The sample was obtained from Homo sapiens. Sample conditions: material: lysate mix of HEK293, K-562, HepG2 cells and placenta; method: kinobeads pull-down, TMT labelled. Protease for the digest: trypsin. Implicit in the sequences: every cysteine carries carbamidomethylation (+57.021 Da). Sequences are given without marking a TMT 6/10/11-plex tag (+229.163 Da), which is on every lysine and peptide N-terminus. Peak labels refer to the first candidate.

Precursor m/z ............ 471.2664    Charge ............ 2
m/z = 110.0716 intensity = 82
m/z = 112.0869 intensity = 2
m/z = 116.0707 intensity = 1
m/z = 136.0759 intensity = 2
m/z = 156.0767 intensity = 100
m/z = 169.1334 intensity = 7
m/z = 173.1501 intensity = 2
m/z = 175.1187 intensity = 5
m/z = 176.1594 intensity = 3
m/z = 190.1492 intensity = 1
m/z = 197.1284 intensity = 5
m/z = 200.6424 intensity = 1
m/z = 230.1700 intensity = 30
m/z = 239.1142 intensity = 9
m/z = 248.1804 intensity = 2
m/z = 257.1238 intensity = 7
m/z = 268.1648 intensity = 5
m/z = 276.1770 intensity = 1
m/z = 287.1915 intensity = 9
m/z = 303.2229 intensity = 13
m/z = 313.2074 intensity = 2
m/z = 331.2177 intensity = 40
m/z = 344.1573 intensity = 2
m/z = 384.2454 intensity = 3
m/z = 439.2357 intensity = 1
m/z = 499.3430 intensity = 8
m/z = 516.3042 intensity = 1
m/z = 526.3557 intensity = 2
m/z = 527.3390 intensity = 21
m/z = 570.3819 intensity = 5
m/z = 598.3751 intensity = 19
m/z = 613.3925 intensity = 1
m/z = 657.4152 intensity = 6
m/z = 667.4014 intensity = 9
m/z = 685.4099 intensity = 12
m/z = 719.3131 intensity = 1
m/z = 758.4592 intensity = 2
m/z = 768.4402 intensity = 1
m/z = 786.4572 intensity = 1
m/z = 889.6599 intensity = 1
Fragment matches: 156.0767 y1 +H, 257.1238 y2 +T, 344.1573 y3 +S, 331.2177 b1 +T, 527.3390 b3 +PV, 598.3751 b4 +A, 685.4099 b5 +S, 786.4572 b6 +T, 239.1142 y2-H2O, 667.4014 b5-H2O, 768.4402 b6-H2O, 303.2229 a1, 499.3430 a3, 570.3819 a4, 657.4152 a5, 758.4592 a6, 169.1334 int. PV-CO, 197.1284 int. PV, 268.1648 int. PVA, 110.0716 imm H, 230.1700 intact tag
Best match: TPVASTH
Conf.: strong
PTMs: only the fixed ones
Intensity explained: 90%
From protein: MAP/microtubule affinity-regulating kinase 3 (MARK3, P27448)
Residues: 536-542
Taxon: Homo sapiens
Neutral mass: 940.518 Da
Residues whose order the peaks leave open: P2-V3